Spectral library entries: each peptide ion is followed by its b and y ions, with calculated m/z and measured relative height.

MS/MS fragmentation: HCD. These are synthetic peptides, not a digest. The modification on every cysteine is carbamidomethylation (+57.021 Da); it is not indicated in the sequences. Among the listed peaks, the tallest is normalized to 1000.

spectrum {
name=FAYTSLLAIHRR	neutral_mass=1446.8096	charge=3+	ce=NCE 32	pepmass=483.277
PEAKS
(175.119) 90 [y1]
(219.113) 140 [b2]
(326.704) 10 [y5²⁺]
(383.246) 20 [y6²⁺]
(439.788) 30 [y7²⁺]
(468.279) 20 [y3]
(483.304) 180 [y8²⁺]
(533.828) 370 [y9²⁺]
(581.363) 10 [y4]
(615.359) 1000 [y10²⁺]
(650.878) 480 [y11²⁺]
(652.400) 20 [y5]
(765.484) 10 [y6]
}

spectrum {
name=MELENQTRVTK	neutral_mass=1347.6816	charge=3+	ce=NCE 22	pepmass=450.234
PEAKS
(147.113) 20 [y1]
(261.090) 210 [b2]
(374.174) 10 [b3]
(423.743) 60 [y7²⁺]
(488.265) 150 [y8²⁺]
(544.807) 1000 [y9²⁺]
(604.378) 10 [y5]
(609.328) 690 [y10²⁺]
(846.479) 20 [y7]
}

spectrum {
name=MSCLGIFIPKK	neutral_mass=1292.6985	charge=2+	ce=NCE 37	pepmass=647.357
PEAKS
(147.113) 90 [y1]
(219.080) 70 [b2]
(275.208) 100 [y2]
(372.261) 1000 [y3]
(379.110) 110 [b3]
(485.345) 90 [y4]
(549.216) 20 [b5]
(632.413) 80 [y5]
(745.497) 20 [y6]
(802.519) 230 [y7]
(915.603) 80 [y8]
(1075.633) 40 [y9]
(1162.665) 40 [y10]
}

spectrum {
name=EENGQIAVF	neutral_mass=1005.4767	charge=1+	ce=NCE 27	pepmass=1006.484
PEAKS
(259.092) 114 [b2]
(265.155) 125 [y2]
(373.135) 170 [b3]
(430.157) 159 [b4]
(558.215) 1000 [b5]
(671.299) 761 [b6]
(742.337) 886 [b7]
(841.405) 682 [b8]
}

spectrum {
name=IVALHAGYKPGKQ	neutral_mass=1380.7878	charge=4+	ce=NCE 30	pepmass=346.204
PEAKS
(147.076) 250 [y1]
(213.160) 70 [b2]
(215.126) 340 [y4²⁺]
(275.171) 150 [y2]
(279.174) 10 [y5²⁺]
(329.179) 120 [y9³⁺]
(332.193) 150 [y3]
(366.873) 30 [y10³⁺]
(389.216) 30 [y7²⁺]
(390.552) 60 [y11³⁺]
(424.735) 80 [y8²⁺]
(429.246) 1000 [y4]
(493.264) 650 [y9²⁺]
(549.806) 100 [y10²⁺]
(557.341) 60 [y5]
(585.325) 280 [y11²⁺]
(720.404) 60 [y6]
(777.425) 230 [y7]
(848.462) 310 [y8]
(985.521) 30 [y9]
}

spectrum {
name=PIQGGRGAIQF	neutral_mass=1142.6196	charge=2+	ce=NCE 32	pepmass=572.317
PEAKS
(166.086) 100 [y1]
(211.144) 280 [b2]
(294.145) 50 [y2]
(339.203) 100 [b3]
(369.206) 60 [b8²⁺]
(425.748) 60 [b9²⁺]
(489.778) 90 [b10²⁺]
(609.347) 10 [b6]
(737.405) 110 [b8]
(748.410) 40 [y7]
(805.432) 510 [y8]
(850.489) 270 [b9]
(933.490) 1000 [y9]
(978.548) 60 [b10]
(1046.574) 160 [y10]
}

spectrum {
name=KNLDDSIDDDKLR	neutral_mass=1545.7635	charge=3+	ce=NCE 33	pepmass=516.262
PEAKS
(175.119) 250 [y1]
(208.653) 80 [y3²⁺]
(243.145) 60 [b2]
(266.166) 270 [y4²⁺]
(288.203) 220 [y2]
(323.680) 210 [y5²⁺]
(337.161) 20 [b6²⁺]
(356.229) 50 [b3]
(381.193) 240 [y6²⁺]
(416.298) 300 [y3]
(437.735) 80 [y7²⁺]
(471.256) 110 [b4]
(481.251) 140 [y8²⁺]
(531.325) 280 [y4]
(538.765) 110 [y9²⁺]
(586.283) 180 [b5]
(596.278) 170 [y10²⁺]
(646.352) 400 [y5]
(652.820) 180 [y11²⁺]
(673.315) 390 [b6]
(709.842) 160 [y12²⁺]
(761.379) 1000 [y6]
(786.399) 40 [b7]
(874.463) 90 [y7]
(901.426) 30 [b8]
(961.495) 70 [y8]
(1016.453) 20 [b9]
(1076.522) 70 [y9]
(1191.549) 100 [y10]
}

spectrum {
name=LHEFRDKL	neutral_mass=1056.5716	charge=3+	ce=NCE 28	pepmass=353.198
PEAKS
(132.102) 190 [y1]
(251.150) 250 [b2]
(260.197) 60 [y2]
(339.700) 80 [y5²⁺]
(380.193) 80 [b3]
(399.698) 60 [b6²⁺]
(404.222) 120 [y6²⁺]
(463.746) 80 [b7²⁺]
(472.751) 1000 [y7²⁺]
(678.393) 270 [y5]
(807.436) 360 [y6]
}